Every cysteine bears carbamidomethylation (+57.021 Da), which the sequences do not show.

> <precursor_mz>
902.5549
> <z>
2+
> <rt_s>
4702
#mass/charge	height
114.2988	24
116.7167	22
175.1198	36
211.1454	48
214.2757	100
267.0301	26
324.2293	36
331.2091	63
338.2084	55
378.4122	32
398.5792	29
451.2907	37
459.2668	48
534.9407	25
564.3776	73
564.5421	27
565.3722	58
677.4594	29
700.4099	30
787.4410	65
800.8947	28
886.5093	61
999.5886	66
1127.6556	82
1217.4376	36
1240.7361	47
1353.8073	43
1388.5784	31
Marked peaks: 175.1198 -> y(1) +R, 331.2091 -> y(3) +GV, 459.2668 -> y(4) +Q, 700.4099 -> y(6) +QI, 787.4410 -> y(7) +S, 886.5093 -> y(8) +V, 999.5886 -> y(9) +L, 1127.6556 -> y(10) +Q, 1240.7361 -> y(11) +L, 338.2084 -> b(3) +[Formyl]-VIP, 451.2907 -> b(4) +L, 564.3776 -> b(5) +L, 677.4594 -> b(6) +L, 211.1454 -> int IP, 324.2293 -> int IPL, 565.3722 -> int PLLLQ
First choice: [Formyl]-VIPLLLQLVSQIQGVR (90%)
Modified residues: formylation on the N-terminus | Molecular formula: C83H146N22O22 | Calculated monoisotopic mass: 1803.0982 Da | Mass error: -1.6 ppm | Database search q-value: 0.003 | Protein: BOS complex subunit NOMO1 (nomo, X1WEJ6) | Residues: 1166-1181 | Order not shown by the fragments: V1-P3, Q11-I12, G14-V15

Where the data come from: The specimen is from Danio rerio. Sample conditions: material: gastrointestinal tract. Enzyme: trypsin. Instrument used: Q Exactive HF. Fragmentation used: HCD.